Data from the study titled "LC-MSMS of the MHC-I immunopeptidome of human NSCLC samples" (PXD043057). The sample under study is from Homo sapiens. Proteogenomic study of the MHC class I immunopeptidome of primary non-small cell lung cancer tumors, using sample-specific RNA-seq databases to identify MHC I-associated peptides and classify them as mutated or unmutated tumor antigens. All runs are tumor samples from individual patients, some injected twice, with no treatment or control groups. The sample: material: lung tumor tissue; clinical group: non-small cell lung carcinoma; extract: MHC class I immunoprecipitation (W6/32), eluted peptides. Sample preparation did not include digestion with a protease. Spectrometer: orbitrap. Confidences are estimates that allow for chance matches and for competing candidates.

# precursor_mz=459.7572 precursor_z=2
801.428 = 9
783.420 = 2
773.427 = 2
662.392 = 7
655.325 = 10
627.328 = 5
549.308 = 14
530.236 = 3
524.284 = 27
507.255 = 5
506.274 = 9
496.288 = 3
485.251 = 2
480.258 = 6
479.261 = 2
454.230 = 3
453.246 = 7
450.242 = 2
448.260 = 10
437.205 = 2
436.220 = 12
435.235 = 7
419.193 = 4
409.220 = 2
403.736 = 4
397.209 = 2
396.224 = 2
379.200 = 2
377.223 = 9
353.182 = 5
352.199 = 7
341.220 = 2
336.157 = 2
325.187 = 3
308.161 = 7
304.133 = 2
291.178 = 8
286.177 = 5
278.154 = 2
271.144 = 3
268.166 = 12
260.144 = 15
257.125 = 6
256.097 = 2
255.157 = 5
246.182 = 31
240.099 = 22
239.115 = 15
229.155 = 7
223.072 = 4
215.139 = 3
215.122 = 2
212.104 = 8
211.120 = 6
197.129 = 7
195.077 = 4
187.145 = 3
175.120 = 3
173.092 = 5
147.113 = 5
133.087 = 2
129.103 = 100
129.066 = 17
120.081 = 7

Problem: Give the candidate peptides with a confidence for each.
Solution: QQLTAMKV (0.99)

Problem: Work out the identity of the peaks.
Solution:
246.182 → y2+
377.223 → y3+
448.260 → y4+
549.308 → y5+
662.392 → y6+
257.125 → b2+
801.428 → b7+
229.155 → y2-NH3+
773.427 → y7-NH3+
239.115 → b2-H2O+
240.099 → b2-NH3+
352.199 → b3-H2O+
353.182 → b3-NH3+
453.246 → b4-H2O+
454.230 → b4-NH3+
524.284 → b5-H2O+
655.325 → b6-H2O+
783.420 → b7-H2O+
268.166 → internal-LTA-H2O
286.177 → internal-LTA
304.133 → internal-TAM

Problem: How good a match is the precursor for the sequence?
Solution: The deviation from the calculated m/z of 459.7575 is -0.6 ppm.

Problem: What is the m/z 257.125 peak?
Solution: The identity of the m/z 257.125 peak is b2+: the first 2 residues (QQ), charge 1+.